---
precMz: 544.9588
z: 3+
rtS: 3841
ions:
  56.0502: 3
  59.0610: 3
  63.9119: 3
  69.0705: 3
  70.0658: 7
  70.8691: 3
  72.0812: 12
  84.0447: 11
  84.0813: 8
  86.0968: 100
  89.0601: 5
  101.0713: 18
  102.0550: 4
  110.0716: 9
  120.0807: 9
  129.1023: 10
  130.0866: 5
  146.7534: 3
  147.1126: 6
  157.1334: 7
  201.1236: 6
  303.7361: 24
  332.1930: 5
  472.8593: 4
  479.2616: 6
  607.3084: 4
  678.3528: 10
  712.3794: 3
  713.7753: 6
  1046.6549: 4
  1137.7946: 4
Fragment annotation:
y1 147.1126
y3 332.1930
y4 479.2616
y6 678.3528
y1-H2O 129.1023
y1-NH3 130.0866
a2 201.1236
Imm-E-H2O 84.0447
Imm-K-NH3 84.0813
Imm-L/I 86.0968
Imm-Q 101.0713
Imm-E 102.0550
Imm-F 120.0807
Suggested sequence: LDTELQAAIAQFGQK, 90%
Mods: none
Elemental formula: C72H117N19O24
Calculated monoisotopic mass: 1631.8519 Da
Precursor mass error: +1.6 ppm
Share of listed intensity explained: 65%
Backbone bonds with an ion: 4 of 14
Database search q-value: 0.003
From protein: NADH-dependent butanol dehydrogenase (FTRO_0010800, A0A3F3H041)
Residues: 19-33
Observed mass: 1631.855 Da

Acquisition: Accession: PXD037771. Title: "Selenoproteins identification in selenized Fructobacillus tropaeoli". The sample is from Fructobacillus tropaeoli. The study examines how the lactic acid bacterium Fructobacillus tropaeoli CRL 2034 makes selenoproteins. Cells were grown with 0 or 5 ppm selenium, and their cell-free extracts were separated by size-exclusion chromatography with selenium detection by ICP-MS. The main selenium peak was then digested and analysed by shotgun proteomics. Sample conditions: strain: CRL 2034; material: cell-free extract; medium: MRSf; time: 24 h growth; extract: size-exclusion chromatography selenium peak fraction, trypsin digest. The sample was digested using trypsin. These are HCD spectra acquired on Q Exactive HF.